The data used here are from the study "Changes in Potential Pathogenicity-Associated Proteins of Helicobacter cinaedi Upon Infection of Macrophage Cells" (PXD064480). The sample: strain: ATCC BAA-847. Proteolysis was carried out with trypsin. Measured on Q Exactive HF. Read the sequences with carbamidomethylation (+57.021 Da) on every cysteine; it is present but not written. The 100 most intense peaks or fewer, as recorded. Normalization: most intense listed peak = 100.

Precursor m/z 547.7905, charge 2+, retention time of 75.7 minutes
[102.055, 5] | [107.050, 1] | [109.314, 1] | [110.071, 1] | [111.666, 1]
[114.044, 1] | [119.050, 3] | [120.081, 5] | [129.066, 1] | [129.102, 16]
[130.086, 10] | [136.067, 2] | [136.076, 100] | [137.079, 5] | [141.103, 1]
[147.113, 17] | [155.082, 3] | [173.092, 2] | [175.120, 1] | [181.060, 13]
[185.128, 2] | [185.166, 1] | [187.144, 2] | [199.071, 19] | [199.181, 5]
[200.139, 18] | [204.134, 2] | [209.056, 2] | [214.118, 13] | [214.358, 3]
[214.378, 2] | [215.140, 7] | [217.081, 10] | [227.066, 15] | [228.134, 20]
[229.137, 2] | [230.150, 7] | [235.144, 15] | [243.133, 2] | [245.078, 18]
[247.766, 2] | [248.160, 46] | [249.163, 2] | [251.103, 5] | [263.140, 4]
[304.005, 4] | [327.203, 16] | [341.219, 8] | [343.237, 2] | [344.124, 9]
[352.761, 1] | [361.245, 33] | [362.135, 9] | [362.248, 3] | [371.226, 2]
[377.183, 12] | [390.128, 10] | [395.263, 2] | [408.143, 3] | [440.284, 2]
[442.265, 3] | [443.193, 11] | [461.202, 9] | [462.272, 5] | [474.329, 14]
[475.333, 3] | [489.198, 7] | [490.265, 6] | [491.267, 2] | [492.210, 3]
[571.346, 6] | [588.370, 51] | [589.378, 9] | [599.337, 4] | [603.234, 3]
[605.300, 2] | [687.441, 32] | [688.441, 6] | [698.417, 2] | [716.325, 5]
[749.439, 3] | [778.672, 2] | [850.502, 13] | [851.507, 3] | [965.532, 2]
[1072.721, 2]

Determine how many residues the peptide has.
9 amino acid residues.

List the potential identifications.
EDYVNIITK (confidence 0.99)

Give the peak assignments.
- 136.08: imm Y
- 588.37: y5
- 248.16: y2
- 361.25: y3
- 687.44: y6
- 228.13: internal NI
- 200.14: internal NI-CO
- 245.08: b2
- 147.11: y1
- 327.20: internal VNI
- 129.10: y1-H2O
- 227.07: b2-H2O
- 235.14: internal YV-CO
- 474.33: y4
- 214.12: internal VN
- 850.50: y7
- 377.18: internal YVN
- 390.13: b3-H2O
- 217.08: a2
- 130.09: y1-NH3
- 589.38: y5 isotope
- 341.22: internal NII
- 230.15: y2-H2O
- 489.20: b4-H2O
- 215.14: internal IT
- 571.35: y5-NH3
- 688.44: y6 isotope
- 490.27: internal YVNI
- 137.08: imm Y isotope
- 102.06: a1
- 716.33: b6-H2O
- 263.14: internal YV
- 442.27: internal NIIT
- 603.23: b5-H2O
- 362.25: y3 isotope
- 492.21: internal DYVN
- 408.14: b3
- 851.51: y7 isotope
- 475.33: y4 isotope
- 249.16: y2 isotope
- 440.28: internal VNII
- 965.53: y8
- 343.24: y3-H2O
- 187.14: internal IT-CO
- 491.27: internal YVNI isotope
- 229.14: internal NI isotope

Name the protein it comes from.
ATP synthase subunit b (atpF', A0AAI8MMW9), residues 160 to 168.